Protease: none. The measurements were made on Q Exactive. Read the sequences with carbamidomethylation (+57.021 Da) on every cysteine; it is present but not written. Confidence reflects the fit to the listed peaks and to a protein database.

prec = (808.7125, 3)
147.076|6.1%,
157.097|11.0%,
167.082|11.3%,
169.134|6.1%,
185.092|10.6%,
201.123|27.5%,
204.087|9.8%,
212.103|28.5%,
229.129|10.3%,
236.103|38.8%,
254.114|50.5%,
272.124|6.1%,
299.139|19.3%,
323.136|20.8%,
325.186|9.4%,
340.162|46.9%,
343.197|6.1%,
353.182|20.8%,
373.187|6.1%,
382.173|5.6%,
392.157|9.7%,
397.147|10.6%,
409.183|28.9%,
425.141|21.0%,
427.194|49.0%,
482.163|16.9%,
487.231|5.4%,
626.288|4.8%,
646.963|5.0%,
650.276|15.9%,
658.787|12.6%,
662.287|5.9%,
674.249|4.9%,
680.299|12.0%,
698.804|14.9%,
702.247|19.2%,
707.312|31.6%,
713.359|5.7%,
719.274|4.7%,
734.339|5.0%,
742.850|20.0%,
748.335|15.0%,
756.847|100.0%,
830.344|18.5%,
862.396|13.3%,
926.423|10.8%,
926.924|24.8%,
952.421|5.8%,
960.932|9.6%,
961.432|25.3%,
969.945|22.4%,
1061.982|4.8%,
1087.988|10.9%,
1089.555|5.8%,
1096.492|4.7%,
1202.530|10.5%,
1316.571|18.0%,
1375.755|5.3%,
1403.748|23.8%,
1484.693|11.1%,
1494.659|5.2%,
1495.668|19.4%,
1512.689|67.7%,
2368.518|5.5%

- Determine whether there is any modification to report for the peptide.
  No, nothing to report.

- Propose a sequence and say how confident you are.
  DDGHGGYKPFQNPVPNQSPSSVP
Match probability: 99%

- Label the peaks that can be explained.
  425.141 (b(4)) | 482.163 (b(5)) | 702.247 (b(7)) | 830.344 (b(8)) | 1202.530 (b(11)) | 1316.571 (b(12)) | 658.787 (b(12)^2) | 707.312 (b(13)^2) | 1512.689 (b(14)) | 756.847 (b(14)^2) | 862.396 (b(16)^2) | 926.423 (b(17)^2) | 969.945 (b(18)^2) | 1061.982 (b(20)^2) | 650.276 (b(12)-NH3^2) | 698.804 (b(13)-NH3^2) | 1495.668 (b(14)-NH3) | 748.335 (b(14)-NH3^2) | 960.932 (b(18)-H2O^2) | 961.432 (b(18)-NH3^2) | 1096.492 (b(21)-H2O^2) | 397.147 (a(4)) | 674.249 (a(7)) | 1484.693 (a(14)) | 157.097 (int SP-CO) | 167.082 (int SP-H2O) | 185.092 (int SP) | 212.103 (int NP) | 254.114 (int SPS-H2O) | 272.124 (int SPS) | 340.162 (int QNP) | 373.187 (int PFQ) | 427.194 (int PNQS) | 487.231 (int PFQN)

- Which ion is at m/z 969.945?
  m/z 969.945 is identified as b(18)^2, representing the first 18 residues (DDGHGGYKPFQNPVPNQS), charge 2+.